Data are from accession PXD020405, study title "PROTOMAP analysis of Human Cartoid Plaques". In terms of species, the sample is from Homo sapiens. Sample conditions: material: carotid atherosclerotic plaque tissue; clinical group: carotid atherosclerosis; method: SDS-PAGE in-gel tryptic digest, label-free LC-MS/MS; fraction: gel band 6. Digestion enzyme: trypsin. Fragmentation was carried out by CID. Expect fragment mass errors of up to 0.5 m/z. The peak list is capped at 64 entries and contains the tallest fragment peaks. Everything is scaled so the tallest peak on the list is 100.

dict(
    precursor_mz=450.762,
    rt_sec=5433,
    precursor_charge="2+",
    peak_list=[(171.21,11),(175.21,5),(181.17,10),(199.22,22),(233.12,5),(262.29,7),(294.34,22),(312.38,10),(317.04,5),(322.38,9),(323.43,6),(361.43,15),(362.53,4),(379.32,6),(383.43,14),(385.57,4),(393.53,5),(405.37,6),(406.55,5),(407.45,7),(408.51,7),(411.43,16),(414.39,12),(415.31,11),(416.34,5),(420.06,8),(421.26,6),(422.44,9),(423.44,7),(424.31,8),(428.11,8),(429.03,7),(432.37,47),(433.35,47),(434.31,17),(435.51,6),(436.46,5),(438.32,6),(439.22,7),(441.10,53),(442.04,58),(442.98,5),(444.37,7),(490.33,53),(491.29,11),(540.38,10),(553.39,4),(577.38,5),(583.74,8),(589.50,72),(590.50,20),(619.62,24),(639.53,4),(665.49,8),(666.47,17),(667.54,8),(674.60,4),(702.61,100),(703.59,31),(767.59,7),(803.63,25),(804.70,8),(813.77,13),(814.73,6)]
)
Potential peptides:
- SFRVVHR	85%
PTMs: none
Calculated monoisotopic mass: 899.5090 Da
Bonds covered: 5 of 6
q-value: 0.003
Protein: Pleckstrin homology domain-containing family M member 1 (PLEKHM1, Q9Y4G2)
Position in protein: 517-523
Taxon: Homo sapiens
Observed mass: 899.509 Da
Stretches of unproven order: R3-V4
What each peak is: 175.21: y1 | 294.34: y2-H2O | 312.38: y2 | 411.43: y3 | 442.04: p-H2O²⁺ | 490.33: b4 | 491.29: b4 iso1 | 589.50: b5 | 590.50: b5 iso1 | 666.47: y5 | 667.54: y5 iso1 | 813.77: y6 | 814.73: y6 iso1